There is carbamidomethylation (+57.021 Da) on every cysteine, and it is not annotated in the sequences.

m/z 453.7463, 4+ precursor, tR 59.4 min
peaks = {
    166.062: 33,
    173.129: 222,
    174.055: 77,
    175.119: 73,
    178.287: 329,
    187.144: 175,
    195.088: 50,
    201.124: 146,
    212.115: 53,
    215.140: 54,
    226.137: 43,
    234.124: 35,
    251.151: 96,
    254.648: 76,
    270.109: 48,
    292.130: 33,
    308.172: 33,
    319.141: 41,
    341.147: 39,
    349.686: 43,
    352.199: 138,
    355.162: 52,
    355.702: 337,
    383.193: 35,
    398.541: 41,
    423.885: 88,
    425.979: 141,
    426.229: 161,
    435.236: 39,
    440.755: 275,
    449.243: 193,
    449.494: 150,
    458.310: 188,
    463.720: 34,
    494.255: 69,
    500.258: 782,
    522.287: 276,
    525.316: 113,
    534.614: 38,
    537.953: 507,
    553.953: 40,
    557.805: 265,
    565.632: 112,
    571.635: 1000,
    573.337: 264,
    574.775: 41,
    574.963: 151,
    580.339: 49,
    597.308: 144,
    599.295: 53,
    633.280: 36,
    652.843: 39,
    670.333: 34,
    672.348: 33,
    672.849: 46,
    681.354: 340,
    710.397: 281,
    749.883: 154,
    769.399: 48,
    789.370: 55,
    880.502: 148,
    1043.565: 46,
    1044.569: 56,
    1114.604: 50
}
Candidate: VTIHGW(+3.99)AYGIHDGLLR (0.90)
PTMs: oxidation to kynurenine on W6
Formula: C83H126N24O22
Mass error: +4.5 ppm
Cleavages seen: 12 of 15
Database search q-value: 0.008
Protein match: Carbonic anhydrase 2 (can, P61517)
Position in protein: 174-189
Measured neutral mass: 1810.956 Da
Stretches of unproven order: G9-I10, G13-L15
What each peak is:
  173.129 a2
  175.119 y1
  187.144 internal-TI-CO
  195.088 internal-HG
  201.124 b2
  215.140 internal-TI
  226.137 b4++
  251.151 internal-IH
  254.648 b5++
  292.130 internal-AYG
  308.172 internal-IHG
  319.141 internal-GW(+3.99)A
  349.686 b6++
  352.199 internal-TIH
  355.702 y6++
  440.755 y8++
  449.243 p-H2O++++
  449.494 p-H2O++++ isotope
  458.310 y4
  500.258 y13+++
  522.287 y9++
  537.953 y14+++
  557.805 y10++
  571.635 y15+++
  573.337 y5
  652.843 y11++
  672.348 y12-H2O++
  672.849 y12-H2O++ isotope
  681.354 y12++
  710.397 y6
  749.883 y13++
  769.399 b7
  880.502 y8
  1043.565 y9
  1044.569 y9 isotope
  1114.604 y10

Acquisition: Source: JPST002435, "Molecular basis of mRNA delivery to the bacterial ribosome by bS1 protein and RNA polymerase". The sample originates from Escherichia coli. Whole-cell cross-linking of E. coli, RpoB pull-down, digestion, peptide size-exclusion chromatography fractionation; LC-MS/MS on Orbitrap Fusion Lumos. Conditions of this sample: fraction: peptide SEC fraction 10. The digest was prepared with trypsin. MS/MS on Orbitrap Fusion Lumos, fragmentation by HCD.